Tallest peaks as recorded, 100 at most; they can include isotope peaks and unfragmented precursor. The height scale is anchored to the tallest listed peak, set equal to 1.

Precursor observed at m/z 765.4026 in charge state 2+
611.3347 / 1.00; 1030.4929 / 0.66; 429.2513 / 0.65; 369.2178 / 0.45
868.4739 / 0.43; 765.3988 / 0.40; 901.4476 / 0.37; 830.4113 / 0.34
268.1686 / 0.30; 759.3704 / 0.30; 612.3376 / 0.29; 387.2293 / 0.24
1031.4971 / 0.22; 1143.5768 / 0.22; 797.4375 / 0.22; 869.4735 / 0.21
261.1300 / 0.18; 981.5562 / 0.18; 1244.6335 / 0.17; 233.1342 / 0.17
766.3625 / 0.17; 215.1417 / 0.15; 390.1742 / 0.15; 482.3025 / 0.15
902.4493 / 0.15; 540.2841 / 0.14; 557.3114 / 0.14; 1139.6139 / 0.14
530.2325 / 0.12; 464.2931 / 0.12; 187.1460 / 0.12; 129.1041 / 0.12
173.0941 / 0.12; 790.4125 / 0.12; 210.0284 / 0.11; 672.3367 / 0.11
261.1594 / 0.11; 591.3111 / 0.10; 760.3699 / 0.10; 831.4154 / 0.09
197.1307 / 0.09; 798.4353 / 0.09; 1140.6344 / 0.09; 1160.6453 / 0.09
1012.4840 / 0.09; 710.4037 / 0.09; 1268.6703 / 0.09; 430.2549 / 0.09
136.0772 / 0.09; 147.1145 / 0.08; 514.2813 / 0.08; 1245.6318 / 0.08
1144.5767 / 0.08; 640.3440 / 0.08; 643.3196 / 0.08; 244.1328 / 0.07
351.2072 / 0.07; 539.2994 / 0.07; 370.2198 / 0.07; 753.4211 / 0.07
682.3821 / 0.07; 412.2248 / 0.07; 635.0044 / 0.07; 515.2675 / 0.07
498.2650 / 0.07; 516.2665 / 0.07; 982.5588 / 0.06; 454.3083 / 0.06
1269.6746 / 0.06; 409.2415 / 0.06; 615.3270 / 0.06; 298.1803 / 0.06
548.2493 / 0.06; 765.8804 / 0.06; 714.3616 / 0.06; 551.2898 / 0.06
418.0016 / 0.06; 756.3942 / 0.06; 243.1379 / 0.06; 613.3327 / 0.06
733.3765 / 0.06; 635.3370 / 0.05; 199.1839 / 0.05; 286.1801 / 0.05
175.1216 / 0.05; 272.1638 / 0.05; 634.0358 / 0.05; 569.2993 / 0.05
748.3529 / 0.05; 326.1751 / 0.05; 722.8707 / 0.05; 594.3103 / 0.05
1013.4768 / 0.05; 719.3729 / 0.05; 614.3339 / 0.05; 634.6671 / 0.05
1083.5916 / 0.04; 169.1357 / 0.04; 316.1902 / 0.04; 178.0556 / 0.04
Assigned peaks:
- 147.1145: y1
- 261.1594: y2
- 429.2513: y4
- 557.3114: y5
- 672.3367: y6
- 759.3704: y7
- 830.4113: y8
- 901.4476: y9
- 1030.4929: y10
- 1143.5768: y11
- 1244.6335: y12
- 173.0941: b2
- 286.1801: b3
- 387.2293: b4
- 129.1041: y1-H2O
- 244.1328: y2-NH3
- 412.2248: y4-NH3
- 540.2841: y5-NH3
- 1012.4840: y10-H2O
- 268.1686: b3-H2O
- 369.2178: b4-H2O
- 482.3025: b5-H2O
- 682.3821: b7-H2O
- 753.4211: b8-H2O
- 756.3942: precursor-H2O^2
- 765.3988: precursor^2
- 187.1460: internal-TL-CO
- 197.1307: internal-TL-H2O
- 215.1417: internal-TL
- 243.1379: internal-IE
- 298.1803: internal-TLT-H2O
- 316.1902: internal-TLT
- 370.2198: b4-H2O iso1
- 430.2549: y4 iso1
- 760.3699: y7 iso1
- 831.4154: y8 iso1
- 902.4493: y9 iso1
- 1031.4971: y10 iso1
- 1144.5767: y11 iso1
- 1245.6318: y12 iso1
Best candidate: ATLTIEAASDQPANK [very high]
Modifications: none; Chemical formula: C64H108N18O25; Calculated mass: 1528.7733 Da; Matched intensity: 52%; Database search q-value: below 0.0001; Measured neutral mass: 1528.791 Da; Stretches of unproven order: A1-T2, P12-A13

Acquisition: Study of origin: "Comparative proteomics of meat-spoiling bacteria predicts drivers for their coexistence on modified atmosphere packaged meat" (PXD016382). Experimental condition: material: bacterial cells; medium: meat simulation medium; time: exponential growth phase. The enzyme used for digestion was trypsin. Setup: Q Exactive HF-X, HCD.